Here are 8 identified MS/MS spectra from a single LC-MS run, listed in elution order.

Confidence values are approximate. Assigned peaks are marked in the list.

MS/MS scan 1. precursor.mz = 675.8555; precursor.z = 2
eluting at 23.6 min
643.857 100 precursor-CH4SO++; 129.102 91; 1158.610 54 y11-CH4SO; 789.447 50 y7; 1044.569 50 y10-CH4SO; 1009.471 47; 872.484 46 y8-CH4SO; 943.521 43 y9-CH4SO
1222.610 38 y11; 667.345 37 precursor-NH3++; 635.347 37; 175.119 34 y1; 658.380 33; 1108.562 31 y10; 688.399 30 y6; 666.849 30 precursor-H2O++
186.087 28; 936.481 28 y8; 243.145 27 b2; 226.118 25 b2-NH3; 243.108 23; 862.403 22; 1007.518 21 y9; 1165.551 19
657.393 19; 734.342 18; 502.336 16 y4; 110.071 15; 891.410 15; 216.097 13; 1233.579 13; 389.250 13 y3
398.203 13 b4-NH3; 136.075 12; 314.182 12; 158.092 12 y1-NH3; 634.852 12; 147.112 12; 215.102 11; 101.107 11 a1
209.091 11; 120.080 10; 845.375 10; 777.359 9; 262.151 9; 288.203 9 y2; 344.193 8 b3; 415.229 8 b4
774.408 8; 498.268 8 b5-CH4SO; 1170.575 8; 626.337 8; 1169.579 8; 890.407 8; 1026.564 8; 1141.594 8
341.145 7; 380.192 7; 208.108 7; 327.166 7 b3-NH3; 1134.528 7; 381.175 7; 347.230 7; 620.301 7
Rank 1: KNTAM[Oxidation]TGEITLR
Chance of being right: 99%
Bonds covered: 10 of 11 | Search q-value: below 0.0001 | Protein's organism: Prevotella intermedia
Further peaks fit a co-eluting peptide: GQGVFQNTQESR, charge 2, m/z 675.82; its peaks: b2 (186.087) | b3 (243.108) | y2 (262.151) | y5 (620.301) | y6 (734.342) | y7 (862.403) | y8 (1009.471) | y10 (1165.551)

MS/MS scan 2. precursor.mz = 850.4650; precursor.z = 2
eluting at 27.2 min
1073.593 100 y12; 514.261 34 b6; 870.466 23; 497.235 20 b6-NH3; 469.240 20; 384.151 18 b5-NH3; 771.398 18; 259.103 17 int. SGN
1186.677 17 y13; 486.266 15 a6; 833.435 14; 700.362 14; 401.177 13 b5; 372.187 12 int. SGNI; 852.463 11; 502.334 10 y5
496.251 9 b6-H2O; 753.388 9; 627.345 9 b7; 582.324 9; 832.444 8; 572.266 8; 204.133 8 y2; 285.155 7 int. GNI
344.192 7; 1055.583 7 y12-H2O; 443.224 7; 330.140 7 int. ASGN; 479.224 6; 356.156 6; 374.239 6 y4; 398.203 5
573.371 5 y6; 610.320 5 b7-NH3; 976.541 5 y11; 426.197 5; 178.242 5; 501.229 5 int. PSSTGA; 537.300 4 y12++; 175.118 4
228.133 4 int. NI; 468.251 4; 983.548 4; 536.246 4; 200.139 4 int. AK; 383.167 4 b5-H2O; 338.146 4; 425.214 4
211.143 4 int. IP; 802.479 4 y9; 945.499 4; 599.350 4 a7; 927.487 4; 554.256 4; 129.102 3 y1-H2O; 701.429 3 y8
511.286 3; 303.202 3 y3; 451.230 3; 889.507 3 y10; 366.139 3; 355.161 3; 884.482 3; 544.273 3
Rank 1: AASGNIIPSSTGAAKAVGK
Chance of being right: 90%
Bonds covered: 12 of 18 | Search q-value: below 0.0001

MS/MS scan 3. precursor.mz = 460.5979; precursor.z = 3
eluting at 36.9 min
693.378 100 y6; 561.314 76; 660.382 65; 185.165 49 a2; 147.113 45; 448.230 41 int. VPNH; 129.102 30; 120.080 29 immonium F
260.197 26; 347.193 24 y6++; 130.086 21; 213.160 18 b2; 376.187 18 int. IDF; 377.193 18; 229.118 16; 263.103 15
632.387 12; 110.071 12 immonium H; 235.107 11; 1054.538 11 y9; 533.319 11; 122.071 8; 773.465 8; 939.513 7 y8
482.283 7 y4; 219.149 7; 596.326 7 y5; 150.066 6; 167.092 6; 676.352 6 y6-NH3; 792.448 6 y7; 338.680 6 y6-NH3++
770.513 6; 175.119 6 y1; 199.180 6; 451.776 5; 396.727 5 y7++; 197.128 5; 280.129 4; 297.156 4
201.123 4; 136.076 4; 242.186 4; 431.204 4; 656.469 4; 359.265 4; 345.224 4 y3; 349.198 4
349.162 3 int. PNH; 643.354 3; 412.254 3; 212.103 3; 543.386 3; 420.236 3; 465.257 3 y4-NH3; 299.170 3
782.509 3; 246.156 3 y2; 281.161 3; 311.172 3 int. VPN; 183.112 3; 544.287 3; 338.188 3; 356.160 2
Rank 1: VIIDFVPNHVAR
Chance of being right: 99%
Bonds covered: 10 of 11 | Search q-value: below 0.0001

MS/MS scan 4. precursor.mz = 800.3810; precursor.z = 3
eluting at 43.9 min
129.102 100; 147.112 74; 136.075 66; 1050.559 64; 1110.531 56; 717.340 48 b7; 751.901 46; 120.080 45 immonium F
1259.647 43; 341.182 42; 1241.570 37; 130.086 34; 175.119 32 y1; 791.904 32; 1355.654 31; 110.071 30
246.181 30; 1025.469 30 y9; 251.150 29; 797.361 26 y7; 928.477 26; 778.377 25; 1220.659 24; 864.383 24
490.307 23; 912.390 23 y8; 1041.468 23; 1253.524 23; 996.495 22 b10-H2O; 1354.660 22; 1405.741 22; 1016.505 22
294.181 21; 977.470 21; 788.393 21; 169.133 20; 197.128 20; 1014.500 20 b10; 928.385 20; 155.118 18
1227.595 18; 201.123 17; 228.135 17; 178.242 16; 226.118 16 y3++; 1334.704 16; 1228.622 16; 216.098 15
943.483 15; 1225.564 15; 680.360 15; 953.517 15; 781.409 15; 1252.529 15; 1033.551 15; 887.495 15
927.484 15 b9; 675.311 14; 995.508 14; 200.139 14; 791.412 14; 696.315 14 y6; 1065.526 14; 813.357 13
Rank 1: KSDGSLEPLSM[Oxidation]NVIDTGMGFER
Chance of being right: 85%
Also possible: anything else, probability 15%
Bonds covered: 9 of 21 | Protein's organism: Prevotella intermedia

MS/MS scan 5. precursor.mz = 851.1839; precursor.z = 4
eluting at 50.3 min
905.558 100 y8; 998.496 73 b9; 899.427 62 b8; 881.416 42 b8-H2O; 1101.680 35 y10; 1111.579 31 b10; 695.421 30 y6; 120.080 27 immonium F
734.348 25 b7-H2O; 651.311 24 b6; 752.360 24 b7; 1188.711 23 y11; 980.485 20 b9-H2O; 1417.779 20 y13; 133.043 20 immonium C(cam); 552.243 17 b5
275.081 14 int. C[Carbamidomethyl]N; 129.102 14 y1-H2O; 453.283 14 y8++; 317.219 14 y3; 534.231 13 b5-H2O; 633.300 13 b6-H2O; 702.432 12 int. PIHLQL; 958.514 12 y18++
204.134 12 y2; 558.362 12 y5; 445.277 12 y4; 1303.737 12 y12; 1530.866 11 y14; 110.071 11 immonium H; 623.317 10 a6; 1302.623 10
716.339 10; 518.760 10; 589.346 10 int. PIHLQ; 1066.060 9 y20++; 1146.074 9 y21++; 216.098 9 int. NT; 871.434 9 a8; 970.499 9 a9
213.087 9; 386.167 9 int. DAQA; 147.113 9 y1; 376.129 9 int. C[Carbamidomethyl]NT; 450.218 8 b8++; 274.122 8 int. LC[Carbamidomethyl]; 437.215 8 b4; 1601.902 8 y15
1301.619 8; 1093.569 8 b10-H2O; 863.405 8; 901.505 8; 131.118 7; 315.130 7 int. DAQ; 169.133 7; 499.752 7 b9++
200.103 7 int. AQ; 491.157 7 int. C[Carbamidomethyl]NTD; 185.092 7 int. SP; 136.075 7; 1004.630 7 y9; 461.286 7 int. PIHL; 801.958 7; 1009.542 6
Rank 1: EGIHDVTFVLC[Carbamidomethyl]NTDAQALNDSPVPIHLQLGK
Chance of being right: 99%
Bonds covered: 23 of 30 | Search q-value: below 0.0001 | Protein's organism: Prevotella intermedia

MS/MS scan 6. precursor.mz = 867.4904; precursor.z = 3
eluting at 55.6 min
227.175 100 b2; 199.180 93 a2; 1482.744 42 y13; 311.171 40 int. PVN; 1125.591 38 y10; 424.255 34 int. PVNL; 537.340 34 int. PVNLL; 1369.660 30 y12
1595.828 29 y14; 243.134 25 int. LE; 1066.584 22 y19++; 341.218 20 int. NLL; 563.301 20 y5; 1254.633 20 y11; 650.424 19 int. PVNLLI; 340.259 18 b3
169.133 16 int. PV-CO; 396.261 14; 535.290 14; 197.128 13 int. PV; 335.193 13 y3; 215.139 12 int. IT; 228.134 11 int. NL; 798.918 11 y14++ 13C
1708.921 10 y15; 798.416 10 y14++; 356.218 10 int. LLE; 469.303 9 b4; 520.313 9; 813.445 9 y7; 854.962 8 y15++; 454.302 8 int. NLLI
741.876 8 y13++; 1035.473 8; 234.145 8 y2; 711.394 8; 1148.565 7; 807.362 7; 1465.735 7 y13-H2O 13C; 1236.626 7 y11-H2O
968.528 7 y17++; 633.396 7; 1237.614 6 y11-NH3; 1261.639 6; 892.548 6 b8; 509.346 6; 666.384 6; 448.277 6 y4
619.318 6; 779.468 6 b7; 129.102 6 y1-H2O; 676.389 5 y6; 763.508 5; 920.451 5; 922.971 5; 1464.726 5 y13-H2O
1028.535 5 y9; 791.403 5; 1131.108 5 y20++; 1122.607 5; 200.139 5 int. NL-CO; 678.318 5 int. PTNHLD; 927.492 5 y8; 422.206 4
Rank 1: LLLEPVNLLILDEPTNHLDITSK
Chance of being right: 99%
Bonds covered: 19 of 22 | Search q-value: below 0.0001

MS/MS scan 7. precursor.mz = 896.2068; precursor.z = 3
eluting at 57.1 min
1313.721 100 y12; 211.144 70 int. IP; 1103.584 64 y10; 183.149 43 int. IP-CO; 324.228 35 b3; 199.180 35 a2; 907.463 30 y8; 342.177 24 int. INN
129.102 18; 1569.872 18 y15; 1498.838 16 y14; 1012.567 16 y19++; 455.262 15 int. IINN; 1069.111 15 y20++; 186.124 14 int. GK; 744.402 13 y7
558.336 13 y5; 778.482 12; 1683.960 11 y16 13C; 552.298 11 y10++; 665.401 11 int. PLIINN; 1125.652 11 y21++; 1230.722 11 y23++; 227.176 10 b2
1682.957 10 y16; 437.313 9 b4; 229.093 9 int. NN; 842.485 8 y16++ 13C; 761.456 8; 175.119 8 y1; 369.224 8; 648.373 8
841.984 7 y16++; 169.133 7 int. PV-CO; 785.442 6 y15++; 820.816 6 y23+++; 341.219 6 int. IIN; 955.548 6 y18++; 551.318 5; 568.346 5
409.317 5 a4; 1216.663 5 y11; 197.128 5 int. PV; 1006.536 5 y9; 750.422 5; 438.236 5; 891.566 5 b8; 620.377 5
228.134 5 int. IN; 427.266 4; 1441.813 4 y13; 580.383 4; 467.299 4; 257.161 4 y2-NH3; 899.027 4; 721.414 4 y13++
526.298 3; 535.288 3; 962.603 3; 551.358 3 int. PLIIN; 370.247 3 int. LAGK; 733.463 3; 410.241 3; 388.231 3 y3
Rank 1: LIPLIINNILAGKPLPVYGEGLNVR
Chance of being right: 99%
Bonds covered: 20 of 24 | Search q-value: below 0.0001

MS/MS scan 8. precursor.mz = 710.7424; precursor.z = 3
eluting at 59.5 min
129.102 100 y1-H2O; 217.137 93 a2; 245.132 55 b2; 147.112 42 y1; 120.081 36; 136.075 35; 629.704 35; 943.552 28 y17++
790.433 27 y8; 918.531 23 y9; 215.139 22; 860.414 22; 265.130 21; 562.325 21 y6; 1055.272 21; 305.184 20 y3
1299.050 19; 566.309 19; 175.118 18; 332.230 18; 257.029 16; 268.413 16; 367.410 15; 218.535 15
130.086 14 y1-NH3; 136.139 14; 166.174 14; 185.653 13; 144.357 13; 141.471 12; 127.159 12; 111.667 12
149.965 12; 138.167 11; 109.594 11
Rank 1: MILEKIEELLKEVSAVSAK
Chance of being right: 90%
Bonds covered: 6 of 18 | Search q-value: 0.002 | Protein's organism: Prevotella intermedia

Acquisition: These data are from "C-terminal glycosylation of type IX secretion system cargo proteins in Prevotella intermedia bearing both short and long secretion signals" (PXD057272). Sampled organism(s): Prevotella intermedia ATCC 25611 = DSM 20706. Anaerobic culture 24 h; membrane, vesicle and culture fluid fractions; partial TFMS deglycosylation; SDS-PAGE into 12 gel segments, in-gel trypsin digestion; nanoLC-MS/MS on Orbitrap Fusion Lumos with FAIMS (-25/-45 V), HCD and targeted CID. Sample conditions: strain: ATCC 25611; medium: brain-heart infusion and tryptic soy broth with hemin, vitamin K and cysteine; time: 24 h growth. The peptides come from proteins digested with trypsin. Acquisition instrument: Orbitrap Fusion Lumos.